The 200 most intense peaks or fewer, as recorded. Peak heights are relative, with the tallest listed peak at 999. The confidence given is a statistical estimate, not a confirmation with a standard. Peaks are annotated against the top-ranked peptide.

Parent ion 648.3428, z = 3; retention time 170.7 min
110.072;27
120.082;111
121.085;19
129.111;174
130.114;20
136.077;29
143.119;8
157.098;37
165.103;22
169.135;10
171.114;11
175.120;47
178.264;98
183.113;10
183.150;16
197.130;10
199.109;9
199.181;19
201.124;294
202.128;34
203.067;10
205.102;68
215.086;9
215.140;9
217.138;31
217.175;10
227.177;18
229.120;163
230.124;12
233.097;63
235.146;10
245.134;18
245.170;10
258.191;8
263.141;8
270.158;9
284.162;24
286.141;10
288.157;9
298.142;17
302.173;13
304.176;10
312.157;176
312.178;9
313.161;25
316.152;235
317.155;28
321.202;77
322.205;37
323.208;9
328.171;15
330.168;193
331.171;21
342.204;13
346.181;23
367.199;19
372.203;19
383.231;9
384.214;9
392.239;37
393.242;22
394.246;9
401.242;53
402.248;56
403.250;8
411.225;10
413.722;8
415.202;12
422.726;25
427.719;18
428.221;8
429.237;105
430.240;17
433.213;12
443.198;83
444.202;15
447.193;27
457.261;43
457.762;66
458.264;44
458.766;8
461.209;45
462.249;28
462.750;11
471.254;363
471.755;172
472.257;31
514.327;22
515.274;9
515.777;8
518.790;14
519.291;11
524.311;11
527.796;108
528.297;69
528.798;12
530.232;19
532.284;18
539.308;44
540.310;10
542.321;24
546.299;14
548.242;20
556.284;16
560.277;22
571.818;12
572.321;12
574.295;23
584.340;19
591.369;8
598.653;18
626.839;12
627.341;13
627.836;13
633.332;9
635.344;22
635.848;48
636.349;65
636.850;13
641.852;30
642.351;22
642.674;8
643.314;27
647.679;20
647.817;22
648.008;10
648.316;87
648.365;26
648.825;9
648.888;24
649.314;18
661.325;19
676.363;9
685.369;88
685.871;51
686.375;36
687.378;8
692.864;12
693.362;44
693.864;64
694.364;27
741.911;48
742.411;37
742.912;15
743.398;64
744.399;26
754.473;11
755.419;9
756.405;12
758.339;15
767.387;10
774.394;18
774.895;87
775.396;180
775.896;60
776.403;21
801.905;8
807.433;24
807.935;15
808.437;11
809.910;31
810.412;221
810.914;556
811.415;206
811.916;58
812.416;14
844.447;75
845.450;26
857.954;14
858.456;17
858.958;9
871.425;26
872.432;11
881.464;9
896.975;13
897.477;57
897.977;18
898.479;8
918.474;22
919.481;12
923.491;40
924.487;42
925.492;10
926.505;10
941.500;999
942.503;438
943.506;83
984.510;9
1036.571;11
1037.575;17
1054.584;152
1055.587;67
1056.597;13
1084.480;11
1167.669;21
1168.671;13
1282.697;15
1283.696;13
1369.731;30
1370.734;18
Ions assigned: 110.07 = Imm-H, 120.08 = Imm-F, 121.09 = Imm-F isotope, 143.12 = internal AV-CO, 171.11 = internal AV, 175.12 = y1, 197.13 = internal LT-H2O, 199.11 = internal PT, 199.18 = internal IL-CO, 201.12 = a2, 202.13 = a2 isotope, 203.07 = internal SD, 205.10 = internal TM-CO, 215.09 = internal TM-H2O, 215.14 = internal LT, 217.14 = internal ML-CO, 227.18 = internal IL, 229.12 = b2, 230.12 = b2 isotope, 233.10 = internal TM, 245.13 = internal ML, 270.16 = y5++, 298.14 = internal LSD-H2O, 302.17 = a3, 312.16 = b3-H2O, 313.16 = b3-H2O isotope, 316.15 = internal LSD, 317.16 = internal LSD isotope, 328.17 = internal LTM-H2O, 330.17 = b3, 331.17 = b3 isotope, 342.20 = internal DIL, 346.18 = internal LTM, 372.20 = y7++, 402.25 = y4, 403.25 = y4 isotope, 413.72 = y8-H2O++, 422.73 = y8++, 429.24 = internal LSDI, 430.24 = internal LSDI isotope, 433.21 = a4, 443.20 = b4-H2O, 444.20 = b4-H2O isotope, 447.19 = internal MLSD, 461.21 = b4, 462.25 = y9-H2O++, 462.75 = y9-H2O++ isotope, 471.25 = y9++, 471.76 = y9++ isotope, 472.26 = y9++ 2nd isotope, 518.79 = y10-H2O++, 519.29 = y10-H2O++ isotope, 527.80 = y10++, 528.30 = y10++ isotope, 528.80 = y10++ 2nd isotope, 539.31 = y5, 540.31 = y5 isotope, 546.30 = a5, 556.28 = b5-H2O, 574.30 = b5, 584.34 = y11++, 633.33 = y12-NH3++, 641.85 = y12++, 642.35 = y12++ isotope, 642.67 = parent-NH3+++, 643.31 = b6-H2O, 661.33 = b6, 676.36 = y13-H2O++, 685.37 = y13++, 685.87 = y13++ isotope, 686.38 = y13++ 2nd isotope, 741.91 = y14++, 742.41 = y14++ isotope, 742.91 = y14++ 2nd isotope, 743.40 = y7, 744.40 = y7 isotope, 758.34 = b7-H2O, 807.43 = y15++, 807.94 = y15++ isotope, 808.44 = y15++ 2nd isotope, 844.45 = y8, 845.45 = y8 isotope, 857.95 = y16++, 858.46 = y16++ isotope, 858.96 = y16++ 2nd isotope, 871.43 = b8-H2O, 872.43 = b8-H2O isotope, 923.49 = y9-H2O, 924.49 = y9-H2O isotope, 925.49 = y9-H2O 2nd isotope, 941.50 = y9, 942.50 = y9 isotope, 943.51 = y9 2nd isotope, 984.51 = b9-H2O, 1036.57 = y10-H2O, 1054.58 = y10, 1055.59 = y10 isotope, 1056.60 = y10 2nd isotope, 1167.67 = y11, 1168.67 = y11 isotope, 1282.70 = y12, 1283.70 = y12 isotope, 1369.73 = y13, 1370.73 = y13 isotope
Assignment: DLTMLSDILPTGFHGAVR
Estimated confidence: 99%
Alternatives: -
Mods: none | Elemental formula: C86H139N23O26S | Mass error: +4.3 ppm | Bond coverage: 13 of 17 | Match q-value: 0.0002

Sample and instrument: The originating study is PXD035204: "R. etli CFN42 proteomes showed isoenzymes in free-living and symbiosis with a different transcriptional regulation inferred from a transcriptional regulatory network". The analysed material came from Rhizobium etli CFN 42. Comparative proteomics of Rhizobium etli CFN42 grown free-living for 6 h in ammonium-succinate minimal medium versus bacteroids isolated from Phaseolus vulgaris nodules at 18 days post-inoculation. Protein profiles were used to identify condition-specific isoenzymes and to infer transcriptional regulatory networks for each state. Recorded for this sample: strain: CFN42; material: bacteroids from root nodules; setting: symbiosis with Phaseolus vulgaris; time: 18 days post-inoculation. Protein cleavage by trypsin. The measurements used LTQ as the mass spectrometer and HCD for fragmentation.